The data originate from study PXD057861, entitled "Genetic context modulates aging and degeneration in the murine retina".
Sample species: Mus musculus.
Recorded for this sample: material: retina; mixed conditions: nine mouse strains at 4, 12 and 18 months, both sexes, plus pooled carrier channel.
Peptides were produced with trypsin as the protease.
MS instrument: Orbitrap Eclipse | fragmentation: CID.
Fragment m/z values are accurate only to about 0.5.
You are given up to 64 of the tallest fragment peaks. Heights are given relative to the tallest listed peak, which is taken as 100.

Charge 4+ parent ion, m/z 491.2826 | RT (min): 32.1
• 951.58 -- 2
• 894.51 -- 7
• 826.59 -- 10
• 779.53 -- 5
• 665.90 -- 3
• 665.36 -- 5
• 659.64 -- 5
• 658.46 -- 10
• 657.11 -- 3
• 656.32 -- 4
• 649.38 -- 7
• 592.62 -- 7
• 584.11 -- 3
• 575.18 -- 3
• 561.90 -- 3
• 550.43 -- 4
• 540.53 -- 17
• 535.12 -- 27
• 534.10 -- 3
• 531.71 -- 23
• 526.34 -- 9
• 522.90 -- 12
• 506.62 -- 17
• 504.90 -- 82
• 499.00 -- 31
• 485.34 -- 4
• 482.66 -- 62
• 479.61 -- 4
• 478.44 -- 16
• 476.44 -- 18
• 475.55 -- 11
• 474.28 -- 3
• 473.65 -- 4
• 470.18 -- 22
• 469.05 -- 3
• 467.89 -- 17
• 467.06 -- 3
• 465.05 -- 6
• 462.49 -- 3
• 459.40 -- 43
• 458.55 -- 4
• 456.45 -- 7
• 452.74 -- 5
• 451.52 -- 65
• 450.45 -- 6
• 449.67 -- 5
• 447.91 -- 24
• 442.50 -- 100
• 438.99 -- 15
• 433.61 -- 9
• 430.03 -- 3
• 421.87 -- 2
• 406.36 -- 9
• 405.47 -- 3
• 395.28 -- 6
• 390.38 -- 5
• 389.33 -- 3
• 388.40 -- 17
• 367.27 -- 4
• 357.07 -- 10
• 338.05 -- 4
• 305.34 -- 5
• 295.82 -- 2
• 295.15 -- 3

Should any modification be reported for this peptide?
Yes, it bears a TMTpro tag on the N-terminus, a TMTpro tag on K9 and a TMTpro tag on K10.

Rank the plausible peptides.
[TMTpro]-TSGDNDGQK[TMTpro]K[TMTpro]
Conf.: 0.99
Alternative assignments: none found

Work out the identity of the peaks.
b1 at 406.36, b6-H2O++ at 438.99, y2++ at 442.50, b6++ at 447.91, y1 at 451.52, b7++ at 476.44, y3++ at 506.62, y4++ at 535.12, b8++ at 540.53, b3 at 550.43, y6++ at 649.38, b4 at 665.36, b6 at 894.51